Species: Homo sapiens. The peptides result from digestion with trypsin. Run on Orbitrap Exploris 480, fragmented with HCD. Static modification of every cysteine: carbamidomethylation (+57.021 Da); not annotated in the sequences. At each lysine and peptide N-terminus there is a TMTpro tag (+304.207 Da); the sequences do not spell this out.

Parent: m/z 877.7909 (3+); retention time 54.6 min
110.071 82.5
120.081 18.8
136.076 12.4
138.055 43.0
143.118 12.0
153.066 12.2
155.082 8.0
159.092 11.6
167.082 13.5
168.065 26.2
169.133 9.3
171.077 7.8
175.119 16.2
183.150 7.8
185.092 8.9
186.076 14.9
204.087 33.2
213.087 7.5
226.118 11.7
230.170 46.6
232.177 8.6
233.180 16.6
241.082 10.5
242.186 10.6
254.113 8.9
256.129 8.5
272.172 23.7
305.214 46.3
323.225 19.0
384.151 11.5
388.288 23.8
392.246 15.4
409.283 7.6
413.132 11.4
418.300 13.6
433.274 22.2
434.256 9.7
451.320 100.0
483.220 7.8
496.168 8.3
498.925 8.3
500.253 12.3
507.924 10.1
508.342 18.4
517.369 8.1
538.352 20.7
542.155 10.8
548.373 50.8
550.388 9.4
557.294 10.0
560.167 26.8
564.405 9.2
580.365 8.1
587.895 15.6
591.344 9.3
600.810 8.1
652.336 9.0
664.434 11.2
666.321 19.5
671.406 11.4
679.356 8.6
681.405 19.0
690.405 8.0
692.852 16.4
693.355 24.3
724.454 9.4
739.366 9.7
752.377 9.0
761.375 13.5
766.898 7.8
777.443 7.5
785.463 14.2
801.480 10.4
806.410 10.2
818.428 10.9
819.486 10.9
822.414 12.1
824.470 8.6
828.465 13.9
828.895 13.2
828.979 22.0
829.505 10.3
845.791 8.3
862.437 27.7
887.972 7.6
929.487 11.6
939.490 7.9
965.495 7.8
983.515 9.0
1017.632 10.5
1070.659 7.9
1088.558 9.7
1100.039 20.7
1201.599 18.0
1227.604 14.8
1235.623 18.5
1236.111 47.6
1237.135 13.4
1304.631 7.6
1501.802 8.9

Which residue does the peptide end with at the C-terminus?
Lysine, symbol K.

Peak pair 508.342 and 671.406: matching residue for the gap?
Observed difference: 163.064. Matching residue: tyrosine (Y). Residue mass: 163.063.

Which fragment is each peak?
mz,ion
451.320,y1+
508.342,y2+
671.406,y3+
929.487,y5+
1100.039,y16++
433.274,b1+
591.344,b3+
983.515,b6+
965.495,b6-H2O+
120.081,imm(F)
136.076,imm(Y)
305.214,intact tag

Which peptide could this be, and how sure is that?
1. QGTQYTFSSIEREEYGK, 0.99

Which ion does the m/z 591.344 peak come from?
The ion at m/z 591.344 is b3+, corresponding to the first 3 residues (QGT), charge 1+.

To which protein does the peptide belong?
FACT complex subunit SSRP1 (SSRP1, Q08945), residues 397 to 413.

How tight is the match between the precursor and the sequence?
Computed m/z 877.7897, giving +1.3 ppm error.

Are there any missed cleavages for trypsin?
1: after R12.